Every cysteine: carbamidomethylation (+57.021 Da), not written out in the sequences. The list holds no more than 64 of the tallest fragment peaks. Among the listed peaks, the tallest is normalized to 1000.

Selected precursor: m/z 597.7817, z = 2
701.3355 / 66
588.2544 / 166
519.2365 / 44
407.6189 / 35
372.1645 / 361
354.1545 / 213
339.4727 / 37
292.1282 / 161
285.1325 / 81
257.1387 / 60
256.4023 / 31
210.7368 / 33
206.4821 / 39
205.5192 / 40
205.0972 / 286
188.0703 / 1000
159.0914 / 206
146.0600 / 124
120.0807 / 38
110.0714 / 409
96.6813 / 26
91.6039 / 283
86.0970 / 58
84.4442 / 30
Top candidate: SFHFSLPSSW
Estimated confidence: fairly confident, 90%
Not ruled out: none
Modifications: none | Molecular formula: C58H75N13O15 | Theoretical neutral mass: 1193.5506 Da | Bonds covered: 4 of 9 | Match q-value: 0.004
Fragment matches: 86.0970: imm. L/I | 110.0714: imm. H | 120.0807: imm. F | 159.0914: imm. W | 205.0972: y1 | 257.1387: internal FH-CO | 285.1325: internal FH | 292.1282: y2 | 354.1545: b3-H2O | 372.1645: b3 | 519.2365: b4 | 588.2544: b5-H2O | 701.3355: b6-H2O

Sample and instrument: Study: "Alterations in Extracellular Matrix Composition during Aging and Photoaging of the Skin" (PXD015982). Sample: Homo sapiens. The peptides come from proteins digested with trypsin. Setup: LTQ Orbitrap Velos, HCD.